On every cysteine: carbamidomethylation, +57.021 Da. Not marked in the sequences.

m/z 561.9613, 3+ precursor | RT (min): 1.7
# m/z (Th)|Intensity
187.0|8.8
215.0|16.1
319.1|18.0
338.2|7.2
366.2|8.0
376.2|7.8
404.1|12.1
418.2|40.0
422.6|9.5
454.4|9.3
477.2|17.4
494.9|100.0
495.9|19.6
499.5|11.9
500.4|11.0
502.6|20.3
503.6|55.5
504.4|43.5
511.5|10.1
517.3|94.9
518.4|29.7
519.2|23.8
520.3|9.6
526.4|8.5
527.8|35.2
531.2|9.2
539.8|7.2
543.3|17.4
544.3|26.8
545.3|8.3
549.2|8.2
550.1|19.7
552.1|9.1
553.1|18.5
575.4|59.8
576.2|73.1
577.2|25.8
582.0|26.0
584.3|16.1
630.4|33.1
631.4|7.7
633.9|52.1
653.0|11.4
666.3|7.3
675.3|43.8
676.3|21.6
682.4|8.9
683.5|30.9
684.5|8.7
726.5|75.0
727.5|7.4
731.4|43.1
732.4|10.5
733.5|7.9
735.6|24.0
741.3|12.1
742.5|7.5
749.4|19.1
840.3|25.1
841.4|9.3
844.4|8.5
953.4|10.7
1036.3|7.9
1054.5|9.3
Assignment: AE[Methyl]FYSEVLTLVVDGK
Match probability: 0.55
Alternative assignments: AE[Methyl]FYSEVLTIVVDGK 0.25; AEFYSE[Methyl]VLTIVVDGK 0.10
Observed mass: 1682.862 Da
Peaks accounted for, assuming the first: 187.0 a2 or y2-NH3; 215.0 b2; 319.1 y3; 366.2 y7^2; 418.2 y4; 477.2 b8^2; 517.3 y5; 518.4 y5 iso1; 527.8 b9^2; 575.4 b10-H2O^2; 584.3 b10^2; 630.4 y6; 631.4 y6 iso1; 633.9 b11^2; 653.0 y12-H2O^2; 683.5 b12^2; 731.4 y7; 732.4 y7 iso1; 735.6 y13^2; 741.3 b6; 742.5 b6 iso1; 840.3 b7; 841.4 b7 iso1; 844.4 y8; 953.4 b8; 1054.5 b9

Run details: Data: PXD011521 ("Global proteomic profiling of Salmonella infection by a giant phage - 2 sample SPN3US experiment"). The peptides result from digestion with trypsin. MS used: LTQ Orbitrap Velos. Fragment masses are of low resolution, good to about 0.5 m/z.